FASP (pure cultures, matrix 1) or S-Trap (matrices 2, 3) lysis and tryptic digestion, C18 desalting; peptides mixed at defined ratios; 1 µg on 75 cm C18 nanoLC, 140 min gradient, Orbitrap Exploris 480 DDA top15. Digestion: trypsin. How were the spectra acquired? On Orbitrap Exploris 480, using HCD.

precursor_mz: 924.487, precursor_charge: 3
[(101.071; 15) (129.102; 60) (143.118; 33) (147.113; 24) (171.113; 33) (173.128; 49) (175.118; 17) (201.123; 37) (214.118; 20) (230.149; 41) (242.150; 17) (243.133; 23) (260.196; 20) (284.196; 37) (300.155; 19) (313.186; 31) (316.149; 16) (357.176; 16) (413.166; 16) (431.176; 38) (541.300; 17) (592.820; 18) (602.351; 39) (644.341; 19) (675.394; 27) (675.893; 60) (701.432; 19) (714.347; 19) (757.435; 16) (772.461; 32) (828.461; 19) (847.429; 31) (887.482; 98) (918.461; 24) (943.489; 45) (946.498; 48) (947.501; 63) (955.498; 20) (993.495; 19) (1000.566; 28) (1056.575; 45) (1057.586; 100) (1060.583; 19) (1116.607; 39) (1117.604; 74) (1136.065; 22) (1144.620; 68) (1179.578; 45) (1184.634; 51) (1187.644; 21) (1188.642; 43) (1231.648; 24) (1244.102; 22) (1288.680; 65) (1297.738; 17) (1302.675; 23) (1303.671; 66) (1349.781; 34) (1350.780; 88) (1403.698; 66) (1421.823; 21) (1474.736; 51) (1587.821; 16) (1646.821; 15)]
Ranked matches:
1) TKPSMVLADIQLADGSSGIDAVNDILK - 0.99
PTMs: none
Calculated mass: 2770.4423 Da
Intensity explained: 52%
Backbone bonds with an ion: 19 of 26
Fragment assignments: 147.113 y1 | 260.196 y2 | 602.351 y5 | 772.461 y7 | 887.482 y8 | 1000.566 y9 | 1057.586 y10 | 1144.620 y11 | 1231.648 y12 | 1288.680 y13 | 1403.698 y14 | 1474.736 y15 | 1587.821 y16 | 230.149 b2 | 644.341 b6 | 757.435 b7 | 828.461 b8 | 943.489 b9 | 1056.575 b10 | 1184.634 b11 | 592.820 b11 2+ | 129.102 y1-H2O | 143.118 internal GI-CO | 171.113 internal GI | 214.118 internal VN | 242.150 internal IQ | 284.196 internal VLA | 300.155 internal LAD | 313.186 internal KPS | 357.176 internal DIQ | 101.071 Imm-Q
Probably mixed in: SIDDLDAGIVNTDWALK [z=2] - 201.123 b2 | 316.149 b3 | 431.176 b4 | 847.429 y7 | 946.498 y8 | 1116.607 y10 | 1187.644 y11 | 1302.675 y12